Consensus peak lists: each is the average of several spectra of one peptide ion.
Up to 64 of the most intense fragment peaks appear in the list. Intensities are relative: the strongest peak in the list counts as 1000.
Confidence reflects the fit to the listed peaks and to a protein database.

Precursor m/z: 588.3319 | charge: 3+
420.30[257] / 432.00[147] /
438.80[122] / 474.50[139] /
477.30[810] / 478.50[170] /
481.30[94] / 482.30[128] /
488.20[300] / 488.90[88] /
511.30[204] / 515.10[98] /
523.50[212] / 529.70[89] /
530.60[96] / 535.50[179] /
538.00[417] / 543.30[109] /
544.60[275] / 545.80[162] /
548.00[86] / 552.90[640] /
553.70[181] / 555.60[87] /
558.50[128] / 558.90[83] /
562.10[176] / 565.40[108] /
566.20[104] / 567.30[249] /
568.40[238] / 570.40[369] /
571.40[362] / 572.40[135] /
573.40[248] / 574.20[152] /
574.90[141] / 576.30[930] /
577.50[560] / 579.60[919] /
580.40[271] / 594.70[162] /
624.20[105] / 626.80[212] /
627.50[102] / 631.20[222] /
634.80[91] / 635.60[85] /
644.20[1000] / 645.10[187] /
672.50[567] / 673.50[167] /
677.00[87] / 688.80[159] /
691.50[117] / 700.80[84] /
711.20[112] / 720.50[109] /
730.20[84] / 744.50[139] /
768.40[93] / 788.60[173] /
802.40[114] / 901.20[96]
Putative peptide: VPKADVHDIVLVGGSTR
How sure: 99%
PTMs: none | Calculated mass: 1761.9737 Da | Explained intensity: 32% | Cleavages seen: 8 of 16 | Protein match: Ribosome-associated molecular chaperone sks2 (sks2, Q10284) | Residues: 328-344 | Order not fixed by the main ion series: V1-D5, V6-D8, G14-S15, T16-R17
Fragment matches: y4 (420.30) | y5 (477.30) | y6 (576.30) | y8 (788.60) | b5 (511.30) | b8^2+ (432.00) | b10^2+ (538.00) | b12^2+ (644.20) | b13^2+ (672.50) | b15^2+ (744.50)

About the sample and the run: Sampled organism(s): Schizosaccharomyces pombe. Method used for fragmentation: CID. Fragment tolerance: 0.5 m/z.